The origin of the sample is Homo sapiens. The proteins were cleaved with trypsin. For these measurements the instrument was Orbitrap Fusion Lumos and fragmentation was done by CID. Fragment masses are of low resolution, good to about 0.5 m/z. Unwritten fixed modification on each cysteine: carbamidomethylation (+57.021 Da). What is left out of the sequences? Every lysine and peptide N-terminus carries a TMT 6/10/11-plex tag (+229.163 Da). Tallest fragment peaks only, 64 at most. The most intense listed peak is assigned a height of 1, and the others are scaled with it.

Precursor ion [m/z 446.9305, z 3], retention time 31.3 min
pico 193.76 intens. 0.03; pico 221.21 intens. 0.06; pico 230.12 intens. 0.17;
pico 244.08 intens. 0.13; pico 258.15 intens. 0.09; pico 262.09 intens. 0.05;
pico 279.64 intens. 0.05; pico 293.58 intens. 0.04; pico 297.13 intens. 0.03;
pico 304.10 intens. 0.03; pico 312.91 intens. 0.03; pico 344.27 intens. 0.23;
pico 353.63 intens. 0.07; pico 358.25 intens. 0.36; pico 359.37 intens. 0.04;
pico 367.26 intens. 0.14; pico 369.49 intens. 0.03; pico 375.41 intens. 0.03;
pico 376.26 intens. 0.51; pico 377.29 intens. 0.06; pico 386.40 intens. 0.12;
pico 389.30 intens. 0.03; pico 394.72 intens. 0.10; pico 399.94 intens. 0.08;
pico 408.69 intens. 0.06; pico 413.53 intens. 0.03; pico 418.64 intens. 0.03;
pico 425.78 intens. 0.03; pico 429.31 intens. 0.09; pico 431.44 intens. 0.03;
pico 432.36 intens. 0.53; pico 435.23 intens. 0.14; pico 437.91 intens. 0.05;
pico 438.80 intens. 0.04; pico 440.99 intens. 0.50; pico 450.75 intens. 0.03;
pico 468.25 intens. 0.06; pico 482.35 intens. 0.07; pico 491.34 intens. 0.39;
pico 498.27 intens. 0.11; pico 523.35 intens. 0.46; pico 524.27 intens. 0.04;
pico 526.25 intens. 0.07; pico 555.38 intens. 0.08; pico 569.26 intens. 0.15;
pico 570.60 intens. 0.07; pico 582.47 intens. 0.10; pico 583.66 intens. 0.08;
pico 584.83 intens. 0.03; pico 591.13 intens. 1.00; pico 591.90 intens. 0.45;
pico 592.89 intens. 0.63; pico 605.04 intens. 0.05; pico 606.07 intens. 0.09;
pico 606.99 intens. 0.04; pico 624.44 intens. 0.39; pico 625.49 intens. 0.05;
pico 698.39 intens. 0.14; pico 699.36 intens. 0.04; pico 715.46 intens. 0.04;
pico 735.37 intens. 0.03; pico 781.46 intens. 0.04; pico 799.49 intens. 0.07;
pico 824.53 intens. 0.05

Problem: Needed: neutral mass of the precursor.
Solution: With 1.00728 as the proton mass, (m/z − 1.00728) × 3 = 1337.770 Da.

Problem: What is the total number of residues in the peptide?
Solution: The peptide is 7 residues long.

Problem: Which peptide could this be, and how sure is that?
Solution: REAETFK
Posterior probability: 99%

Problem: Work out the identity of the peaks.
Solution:
ion	m/z
y1	376.26
parent-H2O(3+)	440.99
y2	523.35
y3	624.44
b3-NH3	569.26
b4-NH3	698.39
b1	386.40
b2-NH3	498.27
b2(2+)	258.15
b6(2+)	482.35
y5	824.53
y3 13C	625.49
y2 13C	524.27
b4	715.46
b4-NH3 13C	699.36

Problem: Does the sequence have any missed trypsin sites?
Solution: 1 missed: after R1.

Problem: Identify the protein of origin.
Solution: DnaJ homolog subfamily C member 7 (DNAJC7, Q99615), residues 26 to 32.

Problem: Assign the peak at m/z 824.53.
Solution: The peak at m/z 824.53 is the ion y5, which here means the last 5 residues (AETFK), charge 1+.